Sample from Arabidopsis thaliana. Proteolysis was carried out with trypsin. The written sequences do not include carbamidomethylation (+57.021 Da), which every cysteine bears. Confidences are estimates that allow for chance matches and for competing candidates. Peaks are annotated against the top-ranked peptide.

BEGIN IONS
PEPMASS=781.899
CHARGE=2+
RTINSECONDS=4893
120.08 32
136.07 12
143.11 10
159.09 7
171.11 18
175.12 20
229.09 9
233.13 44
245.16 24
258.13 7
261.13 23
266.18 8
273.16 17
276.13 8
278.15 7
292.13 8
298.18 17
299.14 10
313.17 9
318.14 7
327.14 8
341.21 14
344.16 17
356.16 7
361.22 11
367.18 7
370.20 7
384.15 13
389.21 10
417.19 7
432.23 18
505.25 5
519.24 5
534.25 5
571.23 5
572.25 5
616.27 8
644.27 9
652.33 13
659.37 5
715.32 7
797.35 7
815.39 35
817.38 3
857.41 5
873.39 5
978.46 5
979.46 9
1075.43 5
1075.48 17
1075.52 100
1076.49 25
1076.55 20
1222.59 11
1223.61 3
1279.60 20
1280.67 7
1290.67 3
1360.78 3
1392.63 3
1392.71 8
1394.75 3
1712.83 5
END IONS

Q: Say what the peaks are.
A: 159.09 -> imm W; 432.23 -> y3; 652.33 -> y5; 815.39 -> y6; 978.46 -> y7; 1075.48 -> y8; 1222.59 -> y9; 1279.60 -> y10; 1392.71 -> y11

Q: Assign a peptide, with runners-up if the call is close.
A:
* AVLGFPYYGYAWR (99%)

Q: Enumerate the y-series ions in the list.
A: y3, y5, y6, y7, y8, y9, y10 and y11.

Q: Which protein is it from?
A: Class V chitinase (ChiC, O81862), residues 252 to 264; number of other genes with the same peptide: 3.

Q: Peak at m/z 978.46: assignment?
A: The ion at m/z 978.46 is y7, corresponding to the last 7 residues (YYGYAWR), charge 1+.

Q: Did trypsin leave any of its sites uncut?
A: Count: 0.